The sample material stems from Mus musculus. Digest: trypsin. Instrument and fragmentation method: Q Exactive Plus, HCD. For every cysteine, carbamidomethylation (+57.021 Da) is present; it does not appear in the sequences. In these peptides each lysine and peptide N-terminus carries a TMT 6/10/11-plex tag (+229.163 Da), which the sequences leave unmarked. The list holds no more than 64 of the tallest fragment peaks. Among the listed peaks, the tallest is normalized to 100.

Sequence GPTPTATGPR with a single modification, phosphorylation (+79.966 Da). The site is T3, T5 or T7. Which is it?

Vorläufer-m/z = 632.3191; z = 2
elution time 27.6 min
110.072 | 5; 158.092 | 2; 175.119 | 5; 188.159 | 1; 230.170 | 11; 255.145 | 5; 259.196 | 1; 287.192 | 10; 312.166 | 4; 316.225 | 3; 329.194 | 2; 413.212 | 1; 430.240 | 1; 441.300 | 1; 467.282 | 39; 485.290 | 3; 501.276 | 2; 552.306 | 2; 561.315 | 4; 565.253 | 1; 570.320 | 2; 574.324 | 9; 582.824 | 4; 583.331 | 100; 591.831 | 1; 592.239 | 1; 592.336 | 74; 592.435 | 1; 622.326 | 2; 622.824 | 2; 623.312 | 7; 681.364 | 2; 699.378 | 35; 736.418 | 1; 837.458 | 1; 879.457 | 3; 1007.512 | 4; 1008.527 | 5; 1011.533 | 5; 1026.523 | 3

Ion evidence (b3 at 565.253 and y7 at 699.378) fits T3, not T5. T3 accounts for y5 at 501.276, b3 at 565.253 and y7 at 699.378, which T7 cannot do. The residue carrying it is T3: GPT[+79.9663]PTATGPR.

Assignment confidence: 99%
Marked peaks:
  158.092 y1-NH3
  175.119 y1
  230.170 cleaved tag
  255.145 y2-NH3
  259.196 a1
  287.192 b1
  312.166 y3-NH3
  329.194 y3
  413.212 y4-NH3
  430.240 y4
  467.282 b3-H3PO4
  501.276 y5
  565.253 b3
  583.331 precursor-H3PO4²⁺
  623.312 precursor-H2O²⁺
  681.364 y7-H2O
  699.378 y7
  736.418 b6-H3PO4
  837.458 b7-H3PO4
  879.457 y9-H3PO4